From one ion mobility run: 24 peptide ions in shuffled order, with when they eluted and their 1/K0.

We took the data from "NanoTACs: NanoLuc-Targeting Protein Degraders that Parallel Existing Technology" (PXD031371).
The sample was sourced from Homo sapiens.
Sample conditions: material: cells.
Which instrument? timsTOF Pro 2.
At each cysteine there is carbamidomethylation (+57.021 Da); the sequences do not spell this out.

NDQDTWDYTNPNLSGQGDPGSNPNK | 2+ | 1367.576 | 72.0 min | 1.263
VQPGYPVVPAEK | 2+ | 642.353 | 56.2 min | 0.948
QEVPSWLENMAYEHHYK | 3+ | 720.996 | 81.7 min | 0.958
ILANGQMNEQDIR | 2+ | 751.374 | 54.3 min | 0.963
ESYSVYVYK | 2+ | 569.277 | 59.3 min | 0.871
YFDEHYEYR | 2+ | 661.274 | 50.5 min | 0.933
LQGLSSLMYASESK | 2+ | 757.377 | 82.0 min | 1.006
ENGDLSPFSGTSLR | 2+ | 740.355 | 73.9 min | 0.962
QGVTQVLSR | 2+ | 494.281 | 45.2 min | 0.809
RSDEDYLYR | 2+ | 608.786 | 42.0 min | 0.887
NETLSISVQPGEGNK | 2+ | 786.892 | 59.5 min | 0.976
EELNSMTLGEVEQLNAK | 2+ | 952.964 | 87.5 min | 1.108
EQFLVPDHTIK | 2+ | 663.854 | 60.0 min | 0.961
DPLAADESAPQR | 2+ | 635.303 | 44.5 min | 0.892
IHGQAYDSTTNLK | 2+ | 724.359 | 37.3 min | 0.957
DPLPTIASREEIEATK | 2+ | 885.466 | 68.8 min | 1.108
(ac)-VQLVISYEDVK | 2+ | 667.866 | 67.9 min | 0.943
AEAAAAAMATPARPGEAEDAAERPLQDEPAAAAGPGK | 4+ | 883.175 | 68.7 min | 1.033
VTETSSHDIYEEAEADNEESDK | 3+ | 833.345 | 54.0 min | 0.896
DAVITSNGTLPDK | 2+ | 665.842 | 55.2 min | 0.931
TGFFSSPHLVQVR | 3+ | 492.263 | 74.3 min | 0.829
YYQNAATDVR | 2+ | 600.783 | 39.6 min | 0.920
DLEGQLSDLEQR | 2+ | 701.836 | 82.2 min | 0.963
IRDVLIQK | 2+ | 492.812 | 41.8 min | 0.820